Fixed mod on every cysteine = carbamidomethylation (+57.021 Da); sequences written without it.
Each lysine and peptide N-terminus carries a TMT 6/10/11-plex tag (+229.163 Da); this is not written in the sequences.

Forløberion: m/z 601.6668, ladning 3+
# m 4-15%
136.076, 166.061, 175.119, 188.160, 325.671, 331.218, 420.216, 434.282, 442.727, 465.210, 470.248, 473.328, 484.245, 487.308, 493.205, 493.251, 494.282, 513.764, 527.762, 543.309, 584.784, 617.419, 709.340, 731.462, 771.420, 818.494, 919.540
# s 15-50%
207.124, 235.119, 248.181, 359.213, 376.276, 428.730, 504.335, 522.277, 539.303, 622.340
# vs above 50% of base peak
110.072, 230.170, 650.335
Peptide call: EYQPHTSNIQK, confident
Modified residues: only the fixed ones
Chemical formula: C74[13C]8H129N19[15N]2O24
Monoisotopic mass: 1801.9728 Da
Mass error: +3.2 ppm
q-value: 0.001
Taxon: Plasmodium falciparum
Measured neutral mass: 1801.979 Da
Peak labels:
ion	m/z
Imm-H	110.072
Imm-Y	136.076
internal-PH-CO	207.124
intact tag	230.170
internal-PH	235.119
a1	331.218
b1	359.213
y1	376.276
b5++	442.727
b6-H2O++	484.245
y2-NH3	487.308
b6++	493.251
a2	494.282
y2	504.335
b2	522.277
b7-H2O++	527.762
b8-H2O++	584.784
y3	617.419
a3	622.340
b3	650.335
y4	731.462
y5	818.494
y6	919.540

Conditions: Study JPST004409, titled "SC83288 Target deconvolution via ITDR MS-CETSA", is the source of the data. The sample material stems from Plasmodium falciparum. Target deconvolution of the antimalarial compound SC83288 in live Plasmodium falciparum using isothermal dose-response mass spectrometry cellular thermal shift assay (ITDR-MS-CETSA). Cells were treated with a 10-point drug concentration range plus DMSO, heated at one of four temperatures (37, 50, 55, 60 °C), and the dose series was multiplexed by TMT labelling and split into 20 high-pH fractions per temperature. Recorded for this sample: run type: fraction series; material: live cells; treatment: SC83288 dose series and vehicle (DMSO); thermal challenge temperature: 37 °C; TMT channels: 10-point SC83288 concentration range and DMSO; fraction: 8. The proteins were cleaved with trypsin. The peptide ions were fragmented by HCD; the mass spectrometer was Q Exactive.